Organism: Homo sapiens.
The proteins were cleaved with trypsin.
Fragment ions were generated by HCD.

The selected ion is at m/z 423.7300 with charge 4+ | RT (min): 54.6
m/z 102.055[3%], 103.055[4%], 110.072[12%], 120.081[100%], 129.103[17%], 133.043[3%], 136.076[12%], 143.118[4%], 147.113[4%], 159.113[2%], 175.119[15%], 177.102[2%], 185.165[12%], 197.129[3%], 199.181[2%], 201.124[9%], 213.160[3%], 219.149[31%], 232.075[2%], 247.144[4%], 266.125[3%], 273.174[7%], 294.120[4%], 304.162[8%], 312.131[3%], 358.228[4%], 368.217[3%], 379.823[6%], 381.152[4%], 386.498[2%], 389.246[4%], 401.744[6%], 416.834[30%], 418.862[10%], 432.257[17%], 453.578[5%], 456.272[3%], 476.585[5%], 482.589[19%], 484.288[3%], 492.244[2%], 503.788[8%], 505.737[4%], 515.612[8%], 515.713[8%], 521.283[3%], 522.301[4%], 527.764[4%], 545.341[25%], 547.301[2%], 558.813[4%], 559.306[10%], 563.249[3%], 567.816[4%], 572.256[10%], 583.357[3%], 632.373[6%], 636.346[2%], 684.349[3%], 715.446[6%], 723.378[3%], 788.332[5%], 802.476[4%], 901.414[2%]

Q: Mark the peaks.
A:
- 175.119: y1 +R
- 304.162: y2 +E
- 432.257: y3 +K
- 545.341: y4 +L
- 273.174: y4²⁺
- 715.446: y6 +GI
- 358.228: y6²⁺
- 802.476: y7 +S
- 401.744: y7²⁺
- 503.788: y9²⁺ +GF
- 567.816: y10²⁺ +Q
- 636.346: y11²⁺ +H
- 453.578: y12³⁺ +S
- 723.378: y13²⁺ +S
- 482.589: y13³⁺
- 515.612: y14³⁺ +V
- 247.144: b2 +FV
- 558.813: y10-H2O²⁺
- 559.306: y10-NH3²⁺
- 219.149: a2
- 266.125: internal HQ
- 294.120: internal SSH-H2O
- 312.131: internal SSH
- 102.055: immonium E
- 110.072: immonium H
- 120.081: immonium F

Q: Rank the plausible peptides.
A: FVSSHQGFSGILKER [fairly confident]